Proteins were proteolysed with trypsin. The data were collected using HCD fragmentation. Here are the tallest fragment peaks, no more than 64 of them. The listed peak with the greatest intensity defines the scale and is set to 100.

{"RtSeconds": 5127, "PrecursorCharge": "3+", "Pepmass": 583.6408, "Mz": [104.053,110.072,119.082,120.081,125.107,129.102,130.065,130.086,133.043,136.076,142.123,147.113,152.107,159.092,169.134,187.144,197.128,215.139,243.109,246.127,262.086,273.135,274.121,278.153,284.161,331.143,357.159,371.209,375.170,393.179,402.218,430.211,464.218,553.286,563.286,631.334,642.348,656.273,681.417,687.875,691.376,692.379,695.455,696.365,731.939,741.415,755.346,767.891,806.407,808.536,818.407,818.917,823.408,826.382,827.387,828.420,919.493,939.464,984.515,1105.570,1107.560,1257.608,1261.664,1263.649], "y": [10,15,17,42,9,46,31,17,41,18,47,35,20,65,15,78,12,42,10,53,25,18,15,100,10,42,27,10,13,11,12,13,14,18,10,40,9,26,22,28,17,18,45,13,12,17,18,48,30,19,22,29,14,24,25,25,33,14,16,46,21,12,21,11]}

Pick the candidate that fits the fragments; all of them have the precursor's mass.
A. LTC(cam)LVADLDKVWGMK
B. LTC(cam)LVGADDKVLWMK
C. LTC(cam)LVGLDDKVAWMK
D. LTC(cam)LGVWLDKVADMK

Answer: D

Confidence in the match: 99%
Explained peaks: {"147.113": "y1", "278.153": "y2", "393.179": "y3", "464.218": "y4", "563.286": "y5", "691.376": "y6", "806.407": "y7", "919.493": "y8", "1105.570": "y9", "553.286": "y9^2", "1261.664": "y11", "631.334": "y11^2", "687.875": "y12^2", "767.891": "y13^2", "818.407": "y14^2", "215.139": "b2", "375.170": "b3", "129.102": "y1-18", "130.086": "y1-17", "197.128": "b2-18", "357.159": "b3-18", "187.144": "a2", "246.127": "internal C(cam)L-28", "262.086": "internal TC(cam)", "274.121": "internal C(cam)L", "331.143": "internal C(cam)LG", "430.211": "internal C(cam)LGV", "104.053": "immonium M", "133.043": "immonium C(cam)", "159.092": "immonium W", "818.917": "y14^2 isotope"}